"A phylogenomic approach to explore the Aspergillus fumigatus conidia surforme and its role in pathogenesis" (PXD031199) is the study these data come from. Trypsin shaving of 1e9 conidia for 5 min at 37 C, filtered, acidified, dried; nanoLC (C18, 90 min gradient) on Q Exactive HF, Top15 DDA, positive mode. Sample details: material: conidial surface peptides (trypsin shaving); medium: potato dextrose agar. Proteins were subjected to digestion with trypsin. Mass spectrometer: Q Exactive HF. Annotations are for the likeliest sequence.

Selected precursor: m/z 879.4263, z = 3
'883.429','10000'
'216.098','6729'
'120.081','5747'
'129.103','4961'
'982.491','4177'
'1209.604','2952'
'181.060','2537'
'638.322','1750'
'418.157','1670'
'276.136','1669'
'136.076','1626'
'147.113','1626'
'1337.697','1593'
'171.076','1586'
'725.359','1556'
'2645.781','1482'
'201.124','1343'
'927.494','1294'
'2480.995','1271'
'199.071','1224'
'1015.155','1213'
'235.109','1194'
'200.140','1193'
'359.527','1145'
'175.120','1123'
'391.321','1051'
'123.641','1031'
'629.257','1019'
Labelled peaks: 120.081: F immonium, 175.120: y1, 199.071: b2-NH3, 200.140: int. AK, 216.098: b2, 235.109: int. FS, 276.136: int. FQ, 418.157: b4, 638.322: y6, 725.359: y7, 883.429: y9, 982.491: y10, 1209.604: y12, 1337.697: y13
Proposed sequence: SQSDFQAEFSTAKNLVGTSGFTSAR
Estimated confidence: strong
PTMs: none
Elemental formula: C113H174N32O41
Calculated mass: 2635.2514 Da
Cleavages seen: 9 of 24
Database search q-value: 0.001
Source protein: Probable glucan endo-1,3-beta-glucosidase eglC (eglC, A1DJ47)
Position in protein: 36-60